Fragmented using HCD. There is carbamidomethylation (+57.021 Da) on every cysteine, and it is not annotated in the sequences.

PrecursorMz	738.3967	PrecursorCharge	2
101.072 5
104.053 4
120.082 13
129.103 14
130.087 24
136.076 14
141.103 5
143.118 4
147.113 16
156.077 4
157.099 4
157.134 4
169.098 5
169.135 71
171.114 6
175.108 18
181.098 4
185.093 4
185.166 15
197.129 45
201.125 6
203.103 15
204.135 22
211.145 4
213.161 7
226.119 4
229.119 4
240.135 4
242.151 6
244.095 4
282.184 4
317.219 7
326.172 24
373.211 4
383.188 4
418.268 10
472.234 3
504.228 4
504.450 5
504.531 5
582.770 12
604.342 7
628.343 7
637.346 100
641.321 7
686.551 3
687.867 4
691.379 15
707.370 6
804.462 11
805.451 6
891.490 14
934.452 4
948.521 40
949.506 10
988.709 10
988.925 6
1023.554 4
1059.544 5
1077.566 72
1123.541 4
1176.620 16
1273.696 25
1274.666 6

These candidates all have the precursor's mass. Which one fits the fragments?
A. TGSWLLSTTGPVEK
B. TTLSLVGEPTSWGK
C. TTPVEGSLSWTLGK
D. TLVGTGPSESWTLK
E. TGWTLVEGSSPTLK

Answer: C

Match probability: 0.99
Interpreted peaks:
129.103 → y(1)-H2O
130.087 → y(1)-NH3
143.118 → int(LG-CO)
147.113 → y(1)
169.135 → int(PV-CO)
171.114 → int(LG)
175.108 → a(2)
185.093 → b(2)-H2O
197.129 → int(PV)
201.125 → int(SL)
203.103 → b(2)
204.135 → y(2)
229.119 → int(VE)
317.219 → y(3)
326.172 → int(PVE)
418.268 → y(4)
604.342 → y(5)
628.343 → y(12)-H2O++
637.346 → y(12)++
687.867 → y(13)++
691.379 → y(6)
804.462 → y(7)
891.490 → y(8)
948.521 → y(9)
1059.544 → y(10)-H2O
1077.566 → y(10)
1176.620 → y(11)
1273.696 → y(12)